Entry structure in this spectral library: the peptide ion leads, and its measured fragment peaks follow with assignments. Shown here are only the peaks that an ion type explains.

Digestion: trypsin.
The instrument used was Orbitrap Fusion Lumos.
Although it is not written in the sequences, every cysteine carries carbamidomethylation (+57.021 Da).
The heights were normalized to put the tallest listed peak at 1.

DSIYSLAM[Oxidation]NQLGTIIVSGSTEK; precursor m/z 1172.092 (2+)
mz:136.0753 ab:0.201 = Y immonium
mz:147.1121 ab:0.076 = y1
mz:201.1235 ab:0.073 = int SI
mz:254.1485 ab:0.076 = int SLA-H2O
mz:258.1438 ab:0.074 = y2-H2O
mz:262.0864 ab:0.061 = int M[Oxidation]N
mz:272.1602 ab:0.093 = int SLA
mz:276.1544 ab:0.146 = y2
mz:298.1394 ab:0.511 = b3-H2O
mz:316.1497 ab:0.196 = b3
mz:377.2039 ab:0.122 = y3
mz:385.2432 ab:0.090 = int LGTI
mz:464.2321 ab:0.096 = y4
mz:479.2168 ab:0.067 = b4
mz:521.2567 ab:0.350 = y5
mz:548.2330 ab:0.083 = b5-H2O
mz:608.2856 ab:1.000 = y6
mz:661.3131 ab:0.117 = b6-H2O
mz:707.3557 ab:0.694 = y7
mz:732.3544 ab:0.062 = b7-H2O
mz:820.4391 ab:0.631 = y8
mz:933.5251 ab:0.151 = y9
mz:1034.5731 ab:0.078 = y10
mz:1091.5898 ab:0.673 = y11
mz:1204.6647 ab:0.225 = y12
mz:1446.7850 ab:0.149 = y14
mz:1600.8527 ab:0.083 = y16-CH4SO
Reliability: 0.99

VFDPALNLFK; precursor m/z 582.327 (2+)
mz:120.0806 ab:0.436 = F immonium
mz:129.1019 ab:0.025 = y1-H2O
mz:130.0856 ab:0.016 = y1-NH3
mz:147.1125 ab:0.040 = y1
mz:169.0977 ab:0.042 = int PA
mz:185.0919 ab:0.023 = int DP-CO
mz:213.0870 ab:0.023 = int DP
mz:219.1488 ab:0.517 = a2
mz:228.1337 ab:0.030 = int LN
mz:235.1077 ab:0.026 = int FD-CO
mz:247.1434 ab:0.129 = b2
mz:263.1019 ab:0.058 = int FD
mz:282.1814 ab:0.026 = int PAL
mz:284.1235 ab:0.058 = int DPA
mz:294.1796 ab:0.057 = y2
mz:299.1716 ab:0.017 = int ALN
mz:341.2174 ab:0.017 = int LNL
mz:362.1701 ab:0.073 = b3
mz:375.2020 ab:0.021 = int NLF
mz:396.2235 ab:0.082 = int PALN
mz:397.2094 ab:0.040 = int DPAL
mz:407.2649 ab:0.044 = y3
mz:509.3070 ab:0.104 = int PALNL
mz:521.3068 ab:0.123 = y4
mz:634.3914 ab:0.108 = y5
mz:705.4277 ab:0.106 = y6
mz:785.4589 ab:0.028 = y7-NH3
mz:802.4803 ab:1.000 = y7
mz:900.4793 ab:0.027 = y8-NH3
mz:917.5067 ab:0.380 = y8
mz:1064.5753 ab:0.105 = y9
Reliability: 0.99